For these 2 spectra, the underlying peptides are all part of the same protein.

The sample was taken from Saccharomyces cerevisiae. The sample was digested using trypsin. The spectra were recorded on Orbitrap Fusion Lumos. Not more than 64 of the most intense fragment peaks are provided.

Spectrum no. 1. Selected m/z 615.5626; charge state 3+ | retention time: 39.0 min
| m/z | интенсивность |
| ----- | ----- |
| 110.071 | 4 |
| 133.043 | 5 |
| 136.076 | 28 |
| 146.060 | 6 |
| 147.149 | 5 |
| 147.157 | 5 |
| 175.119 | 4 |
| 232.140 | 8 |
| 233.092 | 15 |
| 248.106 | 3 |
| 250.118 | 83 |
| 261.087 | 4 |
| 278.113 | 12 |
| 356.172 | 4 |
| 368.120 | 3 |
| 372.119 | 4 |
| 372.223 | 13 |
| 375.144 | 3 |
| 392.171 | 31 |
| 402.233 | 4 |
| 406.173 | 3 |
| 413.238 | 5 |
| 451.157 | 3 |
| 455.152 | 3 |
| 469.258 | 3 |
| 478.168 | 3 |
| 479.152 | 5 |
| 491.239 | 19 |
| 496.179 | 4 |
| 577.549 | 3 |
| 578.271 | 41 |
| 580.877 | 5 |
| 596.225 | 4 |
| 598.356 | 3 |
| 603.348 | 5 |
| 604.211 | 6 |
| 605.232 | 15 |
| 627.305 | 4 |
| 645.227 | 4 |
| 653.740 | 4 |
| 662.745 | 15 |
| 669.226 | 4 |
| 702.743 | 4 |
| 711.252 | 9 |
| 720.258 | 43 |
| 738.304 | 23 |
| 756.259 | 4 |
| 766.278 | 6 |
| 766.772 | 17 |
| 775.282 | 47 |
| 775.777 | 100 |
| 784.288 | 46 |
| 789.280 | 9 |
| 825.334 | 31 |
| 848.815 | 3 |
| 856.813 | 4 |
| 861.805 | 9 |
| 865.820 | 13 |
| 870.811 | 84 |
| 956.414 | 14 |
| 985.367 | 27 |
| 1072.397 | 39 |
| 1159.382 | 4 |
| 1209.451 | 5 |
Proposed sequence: NYQDDHSC(+57.02)SC(+57.02)SVC(+57.02)GR [confident, 99%]
Ion assignments:
imm H 110.071
imm C(cam) 133.043
imm Y 136.076
y1 175.119
y2 232.140
a2 250.118
b2-NH3 261.087
b2 278.113
internal-DDH 368.120
y3-NH3 375.144
y3 392.171
b3 406.173
internal-DDHS 455.152
y4 491.239
internal-QDDH 496.179
y14+++ 577.549
y5 578.271
y10-H2O++ 596.225
y10++ 605.232
y11-H2O++ 653.740
y11++ 662.745
y12-H2O++ 711.252
y12++ 720.258
y6 738.304
b6-NH3 756.259
y13-H2O++ 775.282
y13-NH3++ 775.777
y13++ 784.288
y7 825.334
y14-H2O++ 856.813
y14++ 865.820
y8 985.367
y9 1072.397
y10 1209.451

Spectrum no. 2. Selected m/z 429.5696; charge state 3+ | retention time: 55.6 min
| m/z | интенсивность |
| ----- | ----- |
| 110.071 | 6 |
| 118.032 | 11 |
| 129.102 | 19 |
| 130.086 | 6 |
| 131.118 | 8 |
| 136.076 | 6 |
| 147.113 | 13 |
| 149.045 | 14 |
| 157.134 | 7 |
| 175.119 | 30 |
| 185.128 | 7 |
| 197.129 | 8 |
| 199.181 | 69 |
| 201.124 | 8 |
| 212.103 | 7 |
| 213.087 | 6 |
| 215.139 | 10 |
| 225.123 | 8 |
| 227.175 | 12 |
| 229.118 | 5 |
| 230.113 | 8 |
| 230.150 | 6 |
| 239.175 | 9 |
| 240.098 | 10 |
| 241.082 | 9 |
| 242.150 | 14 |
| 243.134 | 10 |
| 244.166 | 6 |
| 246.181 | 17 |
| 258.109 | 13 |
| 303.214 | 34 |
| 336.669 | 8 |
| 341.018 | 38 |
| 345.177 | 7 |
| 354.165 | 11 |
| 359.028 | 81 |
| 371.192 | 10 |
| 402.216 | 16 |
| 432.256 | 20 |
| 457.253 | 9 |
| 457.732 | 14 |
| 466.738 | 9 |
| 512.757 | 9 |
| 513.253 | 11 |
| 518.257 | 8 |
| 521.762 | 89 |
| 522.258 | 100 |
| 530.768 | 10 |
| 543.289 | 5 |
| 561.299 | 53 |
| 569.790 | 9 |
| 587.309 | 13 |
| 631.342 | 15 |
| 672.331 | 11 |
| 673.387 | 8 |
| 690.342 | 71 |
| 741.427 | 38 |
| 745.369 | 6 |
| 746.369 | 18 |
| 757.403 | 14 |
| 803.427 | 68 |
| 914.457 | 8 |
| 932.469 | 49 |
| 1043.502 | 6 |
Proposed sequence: LLQELEEEKR [confident, 99%]
Ion assignments:
y1 175.119
a2 199.181
internal-EL-CO 215.139
internal-EL-H2O 225.123
b2 227.175
internal-QE-CO 230.113
internal-QE-H2O 240.098
internal-LQ 242.150
internal-EL 243.134
internal-QE 258.109
y2 303.214
y5-H2O++ 336.669
internal-LQE 371.192
y6++ 402.216
y3 432.256
y7-H2O++ 457.732
y7++ 466.738
y8-H2O++ 521.762
y8-NH3++ 522.258
y8++ 530.768
y4-H2O 543.289
y4 561.299
y9++ 587.309
y5-H2O 672.331
y5 690.342
y6 803.427
y7-H2O 914.457
y7 932.469
y8-NH3 1043.502

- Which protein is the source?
  Stress response protein NST1 (NST1, P53935).

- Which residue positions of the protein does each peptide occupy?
  NYQDDHSCSCSVCGR (128-142), LLQELEEEKR (627-636).

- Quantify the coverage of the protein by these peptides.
  They account for 25 of the protein's 1240 residues (2%).